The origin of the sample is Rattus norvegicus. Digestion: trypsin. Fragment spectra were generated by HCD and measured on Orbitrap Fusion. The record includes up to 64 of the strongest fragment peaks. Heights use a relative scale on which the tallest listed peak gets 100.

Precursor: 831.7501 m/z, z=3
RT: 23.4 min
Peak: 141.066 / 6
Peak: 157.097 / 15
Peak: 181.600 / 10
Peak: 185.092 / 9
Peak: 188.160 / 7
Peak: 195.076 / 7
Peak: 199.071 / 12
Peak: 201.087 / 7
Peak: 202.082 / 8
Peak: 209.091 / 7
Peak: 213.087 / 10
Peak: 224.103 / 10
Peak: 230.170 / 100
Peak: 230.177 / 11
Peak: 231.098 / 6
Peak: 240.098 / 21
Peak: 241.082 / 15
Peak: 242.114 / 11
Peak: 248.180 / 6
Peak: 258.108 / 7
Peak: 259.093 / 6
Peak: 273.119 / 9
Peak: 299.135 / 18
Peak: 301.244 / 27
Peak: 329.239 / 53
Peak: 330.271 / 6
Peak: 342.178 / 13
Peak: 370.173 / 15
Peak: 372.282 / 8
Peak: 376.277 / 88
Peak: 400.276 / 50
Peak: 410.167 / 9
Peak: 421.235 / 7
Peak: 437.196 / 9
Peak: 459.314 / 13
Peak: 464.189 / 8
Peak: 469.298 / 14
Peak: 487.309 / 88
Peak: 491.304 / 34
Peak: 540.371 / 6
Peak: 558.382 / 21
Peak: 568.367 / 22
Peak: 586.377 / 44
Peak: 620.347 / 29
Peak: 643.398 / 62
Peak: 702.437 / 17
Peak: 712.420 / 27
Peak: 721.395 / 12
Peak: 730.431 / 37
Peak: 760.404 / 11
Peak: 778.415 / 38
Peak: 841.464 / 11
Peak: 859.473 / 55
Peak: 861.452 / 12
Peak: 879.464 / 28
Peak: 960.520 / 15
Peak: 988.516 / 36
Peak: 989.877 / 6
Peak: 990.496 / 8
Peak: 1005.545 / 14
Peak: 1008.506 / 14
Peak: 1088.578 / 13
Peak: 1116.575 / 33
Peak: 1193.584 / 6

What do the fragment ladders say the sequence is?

Neutral mass 2492.228 Da (precursor m/z 831.7501, 3+).

y fragments, read from the C-terminus, starting with one water and one proton (19.018):
y1 376.277: +357.259 = K(+229.16)
y2 491.304: +115.027 = D
y3 620.347: +129.043 = E
y4 721.395: +101.048 = T
y5 778.415: +57.020 = G
y6 879.464: +101.049 = T
y7 1008.506: +129.042 = E
y? 1193.584: +185.078 = a gap that could be A + N, or G + Q
MH+ minus the last y ion: 1299.65 = a gap that this step does not resolve

b ions, from the N-terminus, starting at a proton (1.007):
b1 329.239: +328.232 = V with the terminal +229.16
b2 400.276: +71.037 = A
b3 487.309: +87.033 = S
b4 586.377: +99.068 = V
b5 643.398: +57.021 = G
b6 730.431: +87.033 = S
b7 859.473: +129.042 = E
b8 988.516: +129.043 = E
b9 1116.575: +128.059 = Q

The complement of y 1193.584 lies 184.08 from b 1116.575: a gap that could be P + S

Together the steps give [TMT6plex]-VASVGSEEQ[184.08 Da][185.078 Da]ETGTEDK[TMT6plex], with each open stretch written as its mass.

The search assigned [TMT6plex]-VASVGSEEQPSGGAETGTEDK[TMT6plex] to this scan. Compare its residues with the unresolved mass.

184.08: PS, 184.085 by calculation
185.078: GGA, 185.080 by calculation
Peptide mass: 2492.228 Da (calculated).

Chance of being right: 0.99
Explained peaks: VG internal (157.097) | PS internal (185.092) | AE internal (201.087) | SGG internal (202.082) | ET-H2O internal (213.087) | PSG-H2O internal (224.103) | whole tag (230.170) | ET internal (231.098) | EQ-H2O internal (240.098) | EE-H2O internal (241.082) | PSG internal (242.114) | EQ internal (258.108) | EE internal (259.093) | SGGA internal (273.119) | PSGG internal (299.135) | a1 (301.244) | b1 (329.239) | QPSG internal (370.173) | a2 (372.282) | y1 (376.277) | b2 (400.276) | a3 (459.314) | b3-H2O (469.298) | b3 (487.309) | y2 (491.304) | a4 (558.382) | b4-H2O (568.367) | b4 (586.377) | y3 (620.347) | b5 (643.398) | a6 (702.437) | b6-H2O (712.420) | y4 (721.395) | b6 (730.431) | y5-H2O (760.404) | y5 (778.415) | b7-H2O (841.464) | b7 (859.473) | y6-H2O (861.452) | y6 (879.464) | a8 (960.520) | b8 (988.516) | y7-H2O (990.496) | y7 (1008.506) | a9 (1088.578) | b9 (1116.575) | y10 (1193.584)